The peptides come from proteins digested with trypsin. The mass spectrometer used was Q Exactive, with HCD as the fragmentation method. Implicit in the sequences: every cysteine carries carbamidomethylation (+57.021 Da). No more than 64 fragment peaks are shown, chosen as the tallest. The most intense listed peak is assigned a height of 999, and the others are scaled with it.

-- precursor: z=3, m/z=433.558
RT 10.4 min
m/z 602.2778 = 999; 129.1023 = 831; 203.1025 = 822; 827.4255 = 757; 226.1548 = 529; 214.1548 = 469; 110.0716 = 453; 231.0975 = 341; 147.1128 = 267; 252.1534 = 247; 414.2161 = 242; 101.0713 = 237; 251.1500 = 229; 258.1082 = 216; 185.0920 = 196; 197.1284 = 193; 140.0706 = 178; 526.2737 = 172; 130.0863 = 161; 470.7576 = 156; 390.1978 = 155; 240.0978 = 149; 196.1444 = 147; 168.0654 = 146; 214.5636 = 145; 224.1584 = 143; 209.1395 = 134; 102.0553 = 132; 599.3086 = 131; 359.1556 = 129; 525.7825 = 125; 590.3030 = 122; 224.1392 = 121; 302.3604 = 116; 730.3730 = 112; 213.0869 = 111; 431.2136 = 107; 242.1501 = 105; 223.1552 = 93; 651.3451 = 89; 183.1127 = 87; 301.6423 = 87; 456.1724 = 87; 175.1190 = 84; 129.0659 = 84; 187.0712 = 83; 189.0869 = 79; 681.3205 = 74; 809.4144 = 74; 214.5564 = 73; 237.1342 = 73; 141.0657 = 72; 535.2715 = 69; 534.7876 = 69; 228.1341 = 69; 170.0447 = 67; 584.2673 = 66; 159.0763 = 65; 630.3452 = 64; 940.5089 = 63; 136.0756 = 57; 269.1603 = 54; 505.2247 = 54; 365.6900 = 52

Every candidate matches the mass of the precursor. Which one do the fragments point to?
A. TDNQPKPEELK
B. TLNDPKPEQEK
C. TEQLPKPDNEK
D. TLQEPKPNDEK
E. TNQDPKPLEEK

The answer is C, TEQLPKPDNEK.

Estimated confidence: firm, 99%
Peak annotations: 101.0713 [immonium Q], 102.0553 [immonium E], 129.1023 [y1-H2O], 130.0863 [y1-NH3], 147.1128 [y1], 203.1025 [a2], 213.0869 [b2-H2O], 214.1548 [internal QL-CO], 226.1548 [internal PK], 231.0975 [b2], 240.0978 [internal EQ-H2O], 242.1501 [internal QL], 258.1082 [internal EQ], 301.6423 [y5^2], 359.1556 [b3], 365.6900 [y6^2], 390.1978 [y3], 414.2161 [y7^2], 456.1724 [internal PDNE], 470.7576 [y8^2], 505.2247 [y4], 525.7825 [y9-H2O^2], 526.2737 [y9-NH3^2], 534.7876 [y9^2], 584.2673 [y5-H2O], 590.3030 [y10-H2O^2], 599.3086 [y10^2], 602.2778 [y5], 681.3205 [internal PKPDNE], 730.3730 [y6], 809.4144 [y7-H2O], 827.4255 [y7], 940.5089 [y8]